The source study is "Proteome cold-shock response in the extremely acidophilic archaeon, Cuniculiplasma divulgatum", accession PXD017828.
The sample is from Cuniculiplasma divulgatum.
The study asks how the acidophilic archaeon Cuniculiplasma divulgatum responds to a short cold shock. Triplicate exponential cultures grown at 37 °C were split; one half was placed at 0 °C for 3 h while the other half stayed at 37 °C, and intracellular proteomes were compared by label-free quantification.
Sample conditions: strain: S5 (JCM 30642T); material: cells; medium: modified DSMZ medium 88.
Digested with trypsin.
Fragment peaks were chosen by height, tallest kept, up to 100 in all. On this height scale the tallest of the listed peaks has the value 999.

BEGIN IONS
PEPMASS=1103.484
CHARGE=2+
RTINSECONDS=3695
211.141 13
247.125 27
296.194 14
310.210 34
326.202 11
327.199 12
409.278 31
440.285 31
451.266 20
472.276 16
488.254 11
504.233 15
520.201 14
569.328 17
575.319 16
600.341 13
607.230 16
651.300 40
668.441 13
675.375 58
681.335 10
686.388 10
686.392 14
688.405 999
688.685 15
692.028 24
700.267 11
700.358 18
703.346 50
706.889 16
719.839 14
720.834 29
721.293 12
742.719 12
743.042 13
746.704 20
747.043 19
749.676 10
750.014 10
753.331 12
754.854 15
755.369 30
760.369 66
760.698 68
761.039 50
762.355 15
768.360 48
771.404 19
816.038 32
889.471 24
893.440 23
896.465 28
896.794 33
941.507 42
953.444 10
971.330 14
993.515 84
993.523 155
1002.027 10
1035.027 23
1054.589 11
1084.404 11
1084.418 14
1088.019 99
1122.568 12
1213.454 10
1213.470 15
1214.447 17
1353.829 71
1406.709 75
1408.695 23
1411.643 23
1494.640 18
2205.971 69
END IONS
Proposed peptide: EC[Carbamidomethyl]SFC[Carbamidomethyl]GTEIEPGTGMVYIR 90%
Mods: carbamidomethylation on C2 and carbamidomethylation on C5
Backbone bonds with an ion: 5 of 18
Species: Cuniculiplasma divulgatum
Stretches of unproven order: E1-E8, G12-V16, Y17-R19
Matched peaks:
  993.515 y9
  2205.971 parent
  896.465 y8
  451.266 y3
  971.330 b8
  1122.568 y10
  1084.404 b9
  488.254 y9-H2O²⁺
  1213.454 b10